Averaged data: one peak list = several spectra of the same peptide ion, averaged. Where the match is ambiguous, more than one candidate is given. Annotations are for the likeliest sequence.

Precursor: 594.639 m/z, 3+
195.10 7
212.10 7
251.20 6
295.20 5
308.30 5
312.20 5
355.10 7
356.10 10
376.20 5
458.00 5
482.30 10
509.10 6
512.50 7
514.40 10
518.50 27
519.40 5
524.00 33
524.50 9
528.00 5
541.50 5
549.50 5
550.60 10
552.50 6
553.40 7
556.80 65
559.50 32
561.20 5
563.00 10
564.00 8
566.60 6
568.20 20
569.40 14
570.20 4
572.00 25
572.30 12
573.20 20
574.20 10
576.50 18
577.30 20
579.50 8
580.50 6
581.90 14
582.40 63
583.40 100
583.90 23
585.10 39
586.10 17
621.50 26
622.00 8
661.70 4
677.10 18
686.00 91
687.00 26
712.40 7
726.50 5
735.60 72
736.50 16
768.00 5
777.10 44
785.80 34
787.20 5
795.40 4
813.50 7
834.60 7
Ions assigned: b2-NH3 195.10, b2 212.10, y2 312.20, y4 482.30, y9++ 514.40, y14+++ 524.50, y15+++ 556.80, y10-H2O++ 563.00, y10++ 572.00, y5 583.40, y11++ 621.50, y12++ 686.00, y6 712.40, y13++ 735.60, y14++ 785.80, y7 813.50, y15++ 834.60
Candidate sequences: {"NPTVEVDLTTETGIHR": "99%"}
Modifications: none | Share of listed intensity explained: 44% | Backbone bonds with an ion: 12 of 15 | From protein: Enolase 1-1 (eno101, P40370) | Taxon: Schizosaccharomyces pombe | Order taken from the database: L8-T9, G13-I14, H15-R16

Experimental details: Taxonomy: Schizosaccharomyces pombe. The method of fragmentation was CID. Fragment tolerance: 0.5 m/z.